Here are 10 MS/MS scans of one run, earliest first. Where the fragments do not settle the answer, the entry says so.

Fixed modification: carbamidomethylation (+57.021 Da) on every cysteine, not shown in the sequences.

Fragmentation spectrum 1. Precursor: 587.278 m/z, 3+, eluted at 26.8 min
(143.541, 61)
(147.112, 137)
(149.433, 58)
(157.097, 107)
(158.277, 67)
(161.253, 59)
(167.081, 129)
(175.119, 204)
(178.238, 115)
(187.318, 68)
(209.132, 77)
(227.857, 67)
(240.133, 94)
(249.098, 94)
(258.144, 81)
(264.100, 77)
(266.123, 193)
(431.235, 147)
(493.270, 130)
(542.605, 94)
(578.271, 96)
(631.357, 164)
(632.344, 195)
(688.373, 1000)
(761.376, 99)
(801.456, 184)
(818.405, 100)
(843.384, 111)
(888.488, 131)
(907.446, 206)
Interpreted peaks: 175.119: y1, 431.235: y3, 631.357: y5, 688.373: y6, 801.456: y7, 888.488: y8, 493.270: y9++, 240.133: int. SLG-H2O, 258.144: int. SLG
Possible identities:
1) KKS[+79.9663]PSS[+79.9663]PSLGSLQQR | 60%
2) KKS[+79.9663]PS[+79.9663]SPSLGSLQQR | 20%
3) KKSPS[+79.9663]S[+79.9663]PSLGSLQQR | 15%
The peaks do not settle the modification site.
Measured neutral mass: 1758.812 Da

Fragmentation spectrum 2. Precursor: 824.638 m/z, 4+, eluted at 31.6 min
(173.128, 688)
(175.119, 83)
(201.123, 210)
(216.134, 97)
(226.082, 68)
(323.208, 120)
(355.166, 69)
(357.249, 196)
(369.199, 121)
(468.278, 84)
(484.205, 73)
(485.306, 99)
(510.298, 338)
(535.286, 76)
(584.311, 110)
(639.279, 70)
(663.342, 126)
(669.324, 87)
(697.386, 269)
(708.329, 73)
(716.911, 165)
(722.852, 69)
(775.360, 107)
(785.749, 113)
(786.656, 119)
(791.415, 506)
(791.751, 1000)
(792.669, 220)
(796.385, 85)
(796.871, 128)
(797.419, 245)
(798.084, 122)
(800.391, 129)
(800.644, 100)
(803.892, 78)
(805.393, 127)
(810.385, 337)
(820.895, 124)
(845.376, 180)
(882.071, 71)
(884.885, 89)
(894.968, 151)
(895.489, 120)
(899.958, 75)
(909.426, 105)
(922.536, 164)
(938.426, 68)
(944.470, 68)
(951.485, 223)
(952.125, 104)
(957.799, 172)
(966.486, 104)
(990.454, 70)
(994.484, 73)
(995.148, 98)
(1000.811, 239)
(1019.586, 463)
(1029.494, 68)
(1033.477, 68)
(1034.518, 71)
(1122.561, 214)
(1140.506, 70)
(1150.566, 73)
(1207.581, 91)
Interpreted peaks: 175.119: y1, 369.199: y3, 810.385: y8, 1122.561: y11, 803.892: y16++, 845.376: b16++, 994.484: b9-H3PO4, 722.852: b15-H3PO4++, 796.385: b16-H3PO4++, 884.885: b17-H2O++
Possible identities:
1) RSLEPS[+79.9663]ENVHGAGGAFPASQTPSKPASADGHR | 30%
2) RS[+79.9663]LEPSENVHGAGGAFPASQTPSKPASADGHR | 30%
The peaks do not settle the modification site.
Measured neutral mass: 3294.523 Da

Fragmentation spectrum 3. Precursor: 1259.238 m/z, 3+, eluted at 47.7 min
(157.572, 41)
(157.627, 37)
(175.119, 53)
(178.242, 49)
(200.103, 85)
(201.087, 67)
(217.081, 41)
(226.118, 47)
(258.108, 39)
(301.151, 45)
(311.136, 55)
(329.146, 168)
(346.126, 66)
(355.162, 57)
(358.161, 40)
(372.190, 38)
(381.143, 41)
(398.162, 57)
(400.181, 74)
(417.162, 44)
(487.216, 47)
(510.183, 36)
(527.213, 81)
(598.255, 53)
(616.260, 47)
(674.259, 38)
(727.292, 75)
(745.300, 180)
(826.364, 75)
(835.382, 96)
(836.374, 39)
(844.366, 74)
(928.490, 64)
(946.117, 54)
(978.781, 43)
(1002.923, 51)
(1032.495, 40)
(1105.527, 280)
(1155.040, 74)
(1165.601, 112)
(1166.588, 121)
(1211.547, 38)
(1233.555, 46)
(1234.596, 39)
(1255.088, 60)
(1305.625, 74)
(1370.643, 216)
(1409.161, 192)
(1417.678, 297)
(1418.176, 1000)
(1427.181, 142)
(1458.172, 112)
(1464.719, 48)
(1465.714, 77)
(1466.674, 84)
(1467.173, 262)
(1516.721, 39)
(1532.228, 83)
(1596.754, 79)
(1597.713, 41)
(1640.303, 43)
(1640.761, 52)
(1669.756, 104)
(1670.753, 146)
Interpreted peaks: 175.119: y1, 226.118: y3++, 1105.527: y9, 1669.756: y14, 835.382: y14++, 1002.923: y17++, 1466.674: y26++, 200.103: b3, 329.146: b4, 400.181: b5, 487.216: b6, 616.260: b7, 745.300: b8, 844.366: b9, 1370.643: b14, 1417.678: y26-H3PO4++, 1458.172: y26-NH3++, 311.136: b4-H2O, 598.255: b7-H2O, 727.292: b8-H2O, 826.364: b9-H2O, 1597.713: b17-H2O, 301.151: a4, 372.190: a5, 201.087: int. AE, 217.081: int. SE, 258.108: int. QE, 346.126: int. SEE, 355.162: int. PQE, 358.161: int. EEV, 417.162: int. EASE, 1467.173: y26++ 13C, 1670.753: y14 13C
Possible identities:
1) AGAEASEEVPQTSLSSARPGT[+79.9663]PSDHQPQEATQFER | 65%
2) AGAEASEEVPQTS[+79.9663]LSSARPGTPSDHQPQEATQFER | 5%
3) AGAEASEEVPQTSLSS[+79.9663]ARPGTPSDHQPQEATQFER | 5%
4) AGAEASEEVPQTSLS[+79.9663]SARPGTPSDHQPQEATQFER | 5%
The peaks do not settle the modification site.
Measured neutral mass: 3774.692 Da

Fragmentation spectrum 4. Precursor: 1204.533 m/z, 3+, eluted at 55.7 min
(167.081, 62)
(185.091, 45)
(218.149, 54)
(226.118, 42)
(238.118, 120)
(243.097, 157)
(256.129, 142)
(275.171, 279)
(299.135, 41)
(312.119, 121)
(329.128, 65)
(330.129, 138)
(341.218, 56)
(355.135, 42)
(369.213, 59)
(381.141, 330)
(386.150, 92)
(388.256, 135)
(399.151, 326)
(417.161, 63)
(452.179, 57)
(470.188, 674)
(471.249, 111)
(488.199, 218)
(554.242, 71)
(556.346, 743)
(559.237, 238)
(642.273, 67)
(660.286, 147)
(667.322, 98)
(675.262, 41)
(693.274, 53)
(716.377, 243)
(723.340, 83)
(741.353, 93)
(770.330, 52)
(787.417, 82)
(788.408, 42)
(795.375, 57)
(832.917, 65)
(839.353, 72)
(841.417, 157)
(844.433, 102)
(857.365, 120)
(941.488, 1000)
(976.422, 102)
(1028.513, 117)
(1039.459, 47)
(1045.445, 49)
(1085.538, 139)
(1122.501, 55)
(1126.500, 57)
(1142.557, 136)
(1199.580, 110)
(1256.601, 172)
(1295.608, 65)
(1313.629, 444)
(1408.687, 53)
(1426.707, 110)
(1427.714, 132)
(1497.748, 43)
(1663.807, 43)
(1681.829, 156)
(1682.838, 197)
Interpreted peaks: 218.149: y2, 275.171: y3, 388.256: y4, 556.346: y6, 716.377: y7, 787.417: y8, 844.433: y9, 941.488: y10, 471.249: y10++, 1028.513: y11, 1085.538: y12, 1142.557: y13, 1199.580: y14, 1256.601: y15, 1313.629: y16, 1426.707: y17, 1497.748: y18, 1681.829: y20, 841.417: y20++, 243.097: b2, 330.129: b3, 417.161: b4, 488.199: b5, 559.237: b6, 660.286: b7, 1295.608: y16-H2O, 1408.687: y17-H2O, 1663.807: y20-H2O, 312.119: b3-H2O, 399.151: b4-H2O, 470.188: b5-H2O, 642.273: b7-H2O, 770.330: b8-H2O, 857.365: b9-H3PO4, 167.081: int. PS-H2O, 185.091: int. PS, 226.118: int. PGA, 238.118: int. PSA-H2O, 256.129: int. PSA, 299.135: int. GGSP, 329.128: int. ACP, 369.213: int. PSAL, 386.150: int. PGAC, 554.242: int. PGACPA, 1427.714: y17 13C, 1682.838: y20 13C
Possible identities:
1) [+42.0106]-AESSAATQS[+79.9663]PSVSSSSSGAEPSALGGGGGSPGACPALGAK | 65%
2) [+42.0106]-AESSAATQSPS[+79.9663]VSSSSSGAEPSALGGGGGSPGACPALGAK | 5%
3) [+42.0106]-AESSAATQSPSVS[+79.9663]SSSSGAEPSALGGGGGSPGACPALGAK | 5%
4) [+42.0106]-AESSAATQSPSVSS[+79.9663]SSSGAEPSALGGGGGSPGACPALGAK | 5%
The peaks do not settle the modification site.
Measured neutral mass: 3610.577 Da

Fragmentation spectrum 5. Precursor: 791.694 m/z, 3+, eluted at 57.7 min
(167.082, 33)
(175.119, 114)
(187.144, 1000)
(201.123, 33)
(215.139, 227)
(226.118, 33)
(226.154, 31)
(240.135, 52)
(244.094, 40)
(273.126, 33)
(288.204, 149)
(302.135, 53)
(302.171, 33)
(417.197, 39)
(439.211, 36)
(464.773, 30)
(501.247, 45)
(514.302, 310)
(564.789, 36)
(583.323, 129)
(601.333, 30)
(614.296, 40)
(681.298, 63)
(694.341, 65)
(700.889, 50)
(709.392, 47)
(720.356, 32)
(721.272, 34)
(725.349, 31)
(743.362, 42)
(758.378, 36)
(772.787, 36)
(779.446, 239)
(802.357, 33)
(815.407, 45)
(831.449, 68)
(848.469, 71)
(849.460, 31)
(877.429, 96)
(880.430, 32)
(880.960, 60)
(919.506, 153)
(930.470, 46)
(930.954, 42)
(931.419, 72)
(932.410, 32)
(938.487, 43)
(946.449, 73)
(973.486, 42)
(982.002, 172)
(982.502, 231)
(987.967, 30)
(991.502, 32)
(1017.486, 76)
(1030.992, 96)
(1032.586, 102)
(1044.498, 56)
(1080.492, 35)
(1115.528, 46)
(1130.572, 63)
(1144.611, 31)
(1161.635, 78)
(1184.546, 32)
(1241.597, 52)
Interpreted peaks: 175.119: y1, 288.204: y2, 514.302: y4, 681.298: y5, 877.429: y7, 439.211: y7++, 215.139: b2, 302.171: b3, 417.197: b4, 583.323: y5-H3PO4, 779.446: y7-H3PO4, 946.449: y8-H3PO4, 1017.486: y9-H3PO4, 1130.572: y10-H3PO4, 694.341: y12-H3PO4++, 758.378: y13-H3PO4++, 880.430: y15-H3PO4++, 1030.992: y18-H3PO4++, 1241.597: b11-NH3, 187.144: a2, 201.123: int. LS, 244.094: int. DQ, 302.135: int. SDV
Possible identities:
1) TLSDVEDQKELAS[+79.9663]PVS[+79.9663]PELR | 99%
Bonds covered: 8 of 19
Measured neutral mass: 2372.060 Da
Residues the ladder does not order: T1-L2, V5-S13, P14-V15, P17-E18

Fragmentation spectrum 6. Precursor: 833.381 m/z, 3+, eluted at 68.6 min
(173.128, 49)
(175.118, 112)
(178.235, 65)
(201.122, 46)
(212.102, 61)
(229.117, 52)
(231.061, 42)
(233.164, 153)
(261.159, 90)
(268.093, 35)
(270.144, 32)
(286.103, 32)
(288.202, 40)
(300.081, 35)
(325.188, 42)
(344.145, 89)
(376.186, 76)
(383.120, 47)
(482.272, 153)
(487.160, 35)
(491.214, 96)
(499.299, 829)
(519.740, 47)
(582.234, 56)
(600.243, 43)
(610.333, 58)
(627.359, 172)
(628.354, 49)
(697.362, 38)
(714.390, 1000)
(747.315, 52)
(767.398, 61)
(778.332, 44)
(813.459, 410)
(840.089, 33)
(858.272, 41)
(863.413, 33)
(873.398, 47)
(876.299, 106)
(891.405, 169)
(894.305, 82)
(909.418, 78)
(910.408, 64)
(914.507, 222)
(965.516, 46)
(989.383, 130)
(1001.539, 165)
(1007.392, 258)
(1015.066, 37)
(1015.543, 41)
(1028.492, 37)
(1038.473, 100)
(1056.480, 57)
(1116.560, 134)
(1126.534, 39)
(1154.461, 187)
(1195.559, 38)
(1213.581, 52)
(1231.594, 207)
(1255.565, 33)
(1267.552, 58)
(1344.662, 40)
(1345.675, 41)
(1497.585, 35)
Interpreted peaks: 175.118: y1, 288.202: y2, 499.299: y4, 627.359: y5, 714.390: y6, 813.459: y7, 914.507: y8, 1001.539: y9, 1116.560: y10, 1231.594: y11, 894.305: b7, 1007.392: b8, 1154.461: b9, 1267.552: b10, 482.272: y4-NH3, 610.333: y5-NH3, 697.362: y6-NH3, 1213.581: y11-H2O, 876.299: b7-H2O, 909.418: b8-H3PO4, 989.383: b8-H2O, 1056.480: b9-H3PO4, 173.128: int. TV-CO, 201.122: int. TV, 212.102: int. PN, 229.117: int. LD, 231.061: int. DD, 233.164: int. IF-CO, 261.159: int. IF, 325.188: int. PNL, 344.145: int. LDD, 376.186: int. FLD, 491.214: int. FLDD
Possible identities:
1) KYSS[+79.9663]CSTIFLDDSTVSQPNLR | 40%
2) KYS[+79.9663]SCSTIFLDDSTVSQPNLR | 35%
3) KYSSCS[+79.9663]TIFLDDSTVSQPNLR | 15%
The peaks do not settle the modification site.
Measured neutral mass: 2497.121 Da

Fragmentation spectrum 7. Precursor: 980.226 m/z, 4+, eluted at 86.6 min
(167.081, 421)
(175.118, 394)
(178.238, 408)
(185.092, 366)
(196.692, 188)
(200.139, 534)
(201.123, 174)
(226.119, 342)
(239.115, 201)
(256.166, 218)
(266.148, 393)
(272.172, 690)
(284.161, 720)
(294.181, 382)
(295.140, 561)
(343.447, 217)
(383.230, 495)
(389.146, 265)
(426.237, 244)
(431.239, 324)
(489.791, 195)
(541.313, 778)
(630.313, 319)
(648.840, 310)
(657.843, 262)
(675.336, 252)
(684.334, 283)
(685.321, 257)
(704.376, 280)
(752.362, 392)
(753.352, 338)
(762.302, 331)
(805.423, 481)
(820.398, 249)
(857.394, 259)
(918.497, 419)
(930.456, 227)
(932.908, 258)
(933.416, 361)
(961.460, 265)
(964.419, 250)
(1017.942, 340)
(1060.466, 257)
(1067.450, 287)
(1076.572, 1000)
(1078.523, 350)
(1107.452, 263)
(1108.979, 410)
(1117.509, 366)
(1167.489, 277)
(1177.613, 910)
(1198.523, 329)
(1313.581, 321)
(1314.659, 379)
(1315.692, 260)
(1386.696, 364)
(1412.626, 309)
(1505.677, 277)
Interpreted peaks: 175.118: y1, 541.313: y5, 704.376: y6, 805.423: y7, 918.497: y8, 1076.572: y10, 1177.613: y11, 1314.659: y12, 657.843: y12++, 752.362: b6, 675.336: b12++, 648.840: y12-H2O++, 1386.696: y26-H3PO4++, 1505.677: b14-H3PO4, 753.352: b14-H3PO4++, 1412.626: b25-H2O++, 201.123: a2, 266.148: int. PPA
Possible identities:
1) IDHETRPAKGEDSS[+79.9663]PENILTYVAHTSALTYPPATR | 65%
2) IDHETRPAKGEDS[+79.9663]SPENILTYVAHTSALTYPPATR | 20%
The peaks do not settle the modification site.
Measured neutral mass: 3916.875 Da

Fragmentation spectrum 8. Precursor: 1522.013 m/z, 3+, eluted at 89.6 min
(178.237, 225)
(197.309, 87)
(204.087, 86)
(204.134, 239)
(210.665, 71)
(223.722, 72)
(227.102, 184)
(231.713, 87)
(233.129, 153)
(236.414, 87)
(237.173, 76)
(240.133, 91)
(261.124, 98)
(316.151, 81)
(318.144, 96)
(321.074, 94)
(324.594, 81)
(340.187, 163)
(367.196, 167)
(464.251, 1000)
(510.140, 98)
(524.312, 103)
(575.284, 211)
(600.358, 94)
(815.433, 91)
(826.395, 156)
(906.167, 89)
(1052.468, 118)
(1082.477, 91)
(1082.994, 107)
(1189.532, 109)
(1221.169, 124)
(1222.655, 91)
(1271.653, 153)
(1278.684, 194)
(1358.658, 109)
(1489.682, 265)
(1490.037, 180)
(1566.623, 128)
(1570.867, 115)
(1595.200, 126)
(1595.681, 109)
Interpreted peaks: 204.134: y2, 367.196: y3, 464.251: y4, 826.395: y7, 1278.684: y11, 1052.468: b9, 1189.532: b10, 1566.623: b13, 575.284: y5-NH3, 1082.477: b19-H2O++, 318.144: int. PYG, 340.187: int. PEI, 524.312: int. PEIIA
Possible identities:
1) IADFGMCKEHMMDGVTTRTFCGT[+79.9663]PDYIAPEIIAYQPYGK | 25%
2) IADFGMCKEHMMDGVTTRT[+79.9663]FCGTPDYIAPEIIAYQPYGK | 10%
3) IADFGMCKEHMMDGVT[+79.9663]TRTFCGTPDYIAPEIIAYQPYGK | 10%
4) IADFGMCKEHMMDGVTT[+79.9663]RTFCGTPDYIAPEIIAYQPYGK | 10%
The peaks do not settle the modification site.
Measured neutral mass: 4563.017 Da

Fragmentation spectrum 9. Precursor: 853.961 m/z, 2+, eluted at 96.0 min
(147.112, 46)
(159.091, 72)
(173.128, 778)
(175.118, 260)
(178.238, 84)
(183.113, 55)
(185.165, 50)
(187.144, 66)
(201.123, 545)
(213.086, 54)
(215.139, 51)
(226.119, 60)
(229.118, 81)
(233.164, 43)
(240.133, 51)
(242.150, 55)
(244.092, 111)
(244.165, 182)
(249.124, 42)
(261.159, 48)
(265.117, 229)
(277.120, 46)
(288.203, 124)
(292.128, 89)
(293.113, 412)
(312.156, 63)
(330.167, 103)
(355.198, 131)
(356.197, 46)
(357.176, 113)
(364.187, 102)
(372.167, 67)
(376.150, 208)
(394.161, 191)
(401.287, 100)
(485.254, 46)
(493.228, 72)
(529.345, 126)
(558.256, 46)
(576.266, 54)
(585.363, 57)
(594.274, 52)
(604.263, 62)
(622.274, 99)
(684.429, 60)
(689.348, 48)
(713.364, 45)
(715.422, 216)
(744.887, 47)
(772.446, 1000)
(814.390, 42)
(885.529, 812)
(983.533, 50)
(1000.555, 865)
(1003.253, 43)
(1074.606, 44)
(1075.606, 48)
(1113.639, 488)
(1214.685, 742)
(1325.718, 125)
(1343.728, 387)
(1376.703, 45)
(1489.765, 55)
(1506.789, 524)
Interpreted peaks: 175.118: y1, 288.203: y2, 401.287: y3, 529.345: y4, 715.422: y5, 772.446: y6, 885.529: y7, 1000.555: y8, 1113.639: y9, 1214.685: y10, 1343.728: y11, 1506.789: y12, 201.123: b2, 364.187: b3, 493.228: b4, 594.274: b5, 983.533: y8-NH3, 1325.718: y11-H2O, 1489.765: y12-NH3, 744.887: y12-H2O++, 183.113: b2-H2O, 576.266: b5-H2O, 689.348: b6-H2O, 173.128: a2, 187.144: int. TL-CO, 215.139: int. TL, 229.118: int. LD, 242.150: int. QL, 265.117: int. YE-CO, 293.113: int. YE, 312.156: int. TLD-H2O, 330.167: int. TLD, 372.167: int. GWQ, 376.150: int. YET-H2O, 394.161: int. YET, 159.091: imm. W
Possible identities:
1) TVYETLDIGWQLLR | 99%
Bonds covered: 12 of 13
Measured neutral mass: 1705.907 Da
Residues the ladder does not order: T1-V2

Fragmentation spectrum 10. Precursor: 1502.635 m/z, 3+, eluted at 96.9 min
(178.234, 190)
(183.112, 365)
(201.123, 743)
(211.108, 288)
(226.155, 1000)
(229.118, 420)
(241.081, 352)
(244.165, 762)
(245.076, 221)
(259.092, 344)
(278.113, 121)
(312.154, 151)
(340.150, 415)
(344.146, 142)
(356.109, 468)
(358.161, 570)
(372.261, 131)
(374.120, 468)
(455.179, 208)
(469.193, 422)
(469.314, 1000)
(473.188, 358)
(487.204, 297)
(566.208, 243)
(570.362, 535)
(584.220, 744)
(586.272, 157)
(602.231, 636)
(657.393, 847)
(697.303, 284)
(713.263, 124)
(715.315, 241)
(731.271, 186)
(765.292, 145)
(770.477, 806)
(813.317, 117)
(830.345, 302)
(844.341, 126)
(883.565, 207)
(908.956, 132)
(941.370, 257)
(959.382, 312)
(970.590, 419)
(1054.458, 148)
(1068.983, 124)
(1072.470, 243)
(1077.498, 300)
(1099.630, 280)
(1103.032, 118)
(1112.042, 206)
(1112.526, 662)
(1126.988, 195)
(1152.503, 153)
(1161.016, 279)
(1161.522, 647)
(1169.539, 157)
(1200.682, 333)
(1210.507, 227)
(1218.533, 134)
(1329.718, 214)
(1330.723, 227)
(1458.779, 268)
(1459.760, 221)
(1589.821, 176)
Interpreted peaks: 244.165: y2, 372.261: y3, 469.314: y4, 570.362: y5, 657.393: y6, 770.477: y7, 883.565: y8, 970.590: y9, 1099.630: y10, 1200.682: y11, 1329.718: y12, 1458.779: y13, 1589.821: y14, 229.118: b2, 358.161: b3, 487.204: b4, 602.231: b5, 715.315: b6, 830.345: b7, 959.382: b8, 1072.470: b9, 226.155: y2-H2O, 1068.983: y19-H2O++, 1161.016: y21-H3PO4++, 211.108: b2-H2O, 340.150: b3-H2O, 469.193: b4-H2O, 584.220: b5-H2O, 697.303: b6-H2O, 941.370: b8-H2O, 1054.458: b9-H2O, 201.123: a2, 241.081: int. EE-H2O, 245.076: int. ED, 259.092: int. EE, 278.113: int. YN, 344.146: int. DLD, 356.109: int. EED-H2O, 374.120: int. EED, 473.188: int. VEED, 1161.522: y21-H3PO4++ 13C, 1330.723: y12 13C
Possible identities:
1) EVEEDLDELYDSLEMYNPS[+79.9663]DS[+79.9663]GPEMEETESILSTPKPK | 65%
2) EVEEDLDELYDS[+79.9663]LEMYNPS[+79.9663]DSGPEMEETESILSTPKPK | 5%
The peaks do not settle the modification site.
Measured neutral mass: 4504.883 Da

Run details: This sample is of Mus musculus origin. Recorded for this sample: strain: C57; material: sensorimotor cortex homogenate; treatment: alpha-synuclein preformed fibrils; time: 3 months post-injection; extract: phosphopeptide enrichment (PolyMAC). Proteins were cut into peptides with trypsin. Acquired on Orbitrap Fusion Lumos with HCD.